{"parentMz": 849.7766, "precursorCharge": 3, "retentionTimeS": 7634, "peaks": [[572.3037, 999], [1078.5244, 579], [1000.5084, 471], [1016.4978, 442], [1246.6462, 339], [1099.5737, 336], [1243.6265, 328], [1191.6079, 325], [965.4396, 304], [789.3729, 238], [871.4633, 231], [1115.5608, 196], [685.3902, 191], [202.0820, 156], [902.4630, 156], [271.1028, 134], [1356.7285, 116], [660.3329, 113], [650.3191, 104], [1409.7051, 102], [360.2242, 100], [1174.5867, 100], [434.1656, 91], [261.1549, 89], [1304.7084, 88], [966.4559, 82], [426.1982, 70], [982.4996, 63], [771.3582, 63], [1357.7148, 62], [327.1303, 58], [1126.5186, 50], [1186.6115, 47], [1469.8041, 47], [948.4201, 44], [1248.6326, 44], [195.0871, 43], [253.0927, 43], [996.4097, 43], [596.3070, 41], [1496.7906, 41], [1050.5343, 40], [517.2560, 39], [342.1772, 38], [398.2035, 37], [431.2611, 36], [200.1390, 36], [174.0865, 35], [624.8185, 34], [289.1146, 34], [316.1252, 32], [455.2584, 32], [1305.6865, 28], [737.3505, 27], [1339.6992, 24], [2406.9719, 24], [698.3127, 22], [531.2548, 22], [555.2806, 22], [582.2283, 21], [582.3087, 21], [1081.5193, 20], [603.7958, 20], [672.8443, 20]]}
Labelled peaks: 261.15 y2, 360.22 y3, 431.26 y4, 660.33 y6, 789.37 y7, 902.46 y8, 1016.50 y9, 1115.56 y10, 1186.61 y11, 1243.63 y12, 1356.73 y13, 1469.80 y14, 195.09 b2, 650.32 b6, 737.35 b7, 426.20 b8 2+, 965.44 b9, 1078.52 b10, 1191.61 b11, 596.31 b11 2+, 1304.71 b12, 771.36 y7-H2O, 1339.70 y13-NH3, 948.42 b9-NH3, 531.25 b10-NH3 2+, 1174.59 b11-NH3, 672.84 b13-NH3 2+, 871.46 b17-NH3 2+, 1050.53 b20-NH3 2+, 174.09 internal-SN-CO, 202.08 internal-SN, 316.13 internal-SNN, 342.18 internal-NNL, 455.26 internal-NNLL
Matches:
* GHLDNISNNLLIGAVNIENDAVNK, 0.99
Modified residues: none; Monoisotopic mass: 2546.3089 Da; Mass error: -0.4 ppm; Explained intensity: 55%; Bonds covered: 17 of 23; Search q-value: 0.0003; Source protein: Aconitate hydratase, mitochondrial (LOC113056047, A0A6P6L179); Location: 610-633; Measured neutral mass: 2546.308 Da

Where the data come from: Taxonomy: Carassius carassius. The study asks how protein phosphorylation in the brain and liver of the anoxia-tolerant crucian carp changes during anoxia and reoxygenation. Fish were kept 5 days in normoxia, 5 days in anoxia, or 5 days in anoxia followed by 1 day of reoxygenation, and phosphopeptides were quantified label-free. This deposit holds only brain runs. The sample: material: brain; extract: phosphopeptides (TiO2 enrichment). The proteins had been digested by trypsin. The mass spectrometer used for acquisition was Q Exactive.